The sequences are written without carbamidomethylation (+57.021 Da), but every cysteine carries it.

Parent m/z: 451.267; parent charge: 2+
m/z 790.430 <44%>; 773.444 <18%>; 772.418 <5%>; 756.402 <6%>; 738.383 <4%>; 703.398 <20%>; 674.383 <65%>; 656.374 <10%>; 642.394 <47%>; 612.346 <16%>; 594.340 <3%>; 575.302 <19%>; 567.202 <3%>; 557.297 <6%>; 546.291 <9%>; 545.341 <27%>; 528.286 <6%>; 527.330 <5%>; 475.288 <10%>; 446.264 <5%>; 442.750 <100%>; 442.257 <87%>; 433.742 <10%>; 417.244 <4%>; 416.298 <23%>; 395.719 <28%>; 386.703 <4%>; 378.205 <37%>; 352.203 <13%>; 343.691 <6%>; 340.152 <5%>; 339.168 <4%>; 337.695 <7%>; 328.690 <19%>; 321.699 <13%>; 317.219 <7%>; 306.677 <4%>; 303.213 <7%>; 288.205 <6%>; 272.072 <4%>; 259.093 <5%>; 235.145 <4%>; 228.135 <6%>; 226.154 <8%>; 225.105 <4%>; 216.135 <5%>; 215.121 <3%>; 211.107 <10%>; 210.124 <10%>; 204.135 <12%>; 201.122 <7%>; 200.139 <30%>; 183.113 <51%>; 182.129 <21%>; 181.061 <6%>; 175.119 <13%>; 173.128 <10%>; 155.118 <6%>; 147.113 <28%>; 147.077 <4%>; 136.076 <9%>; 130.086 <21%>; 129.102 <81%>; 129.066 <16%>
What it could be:
- KMPEKLR (prob. 99%)
Elemental formula: C39H72N12O10S
Calculated mass: 900.5215 Da
Cleavages seen: 5 of 6
Observed mass: 900.519 Da
Order not shown by the fragments: K1-M2
Labelled peaks:
y1: 175.119
y2: 288.205
y5^2: 321.699
y3: 416.298
y4-18: 527.330
y4: 545.341
y5: 642.394
y6-17: 756.402

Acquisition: Material from Dicentrarchus labrax was analysed. Experimental condition: material: blood serum. The protein sample was treated with trypsin for digestion. What were the spectra measured on? Orbitrap Exploris 480.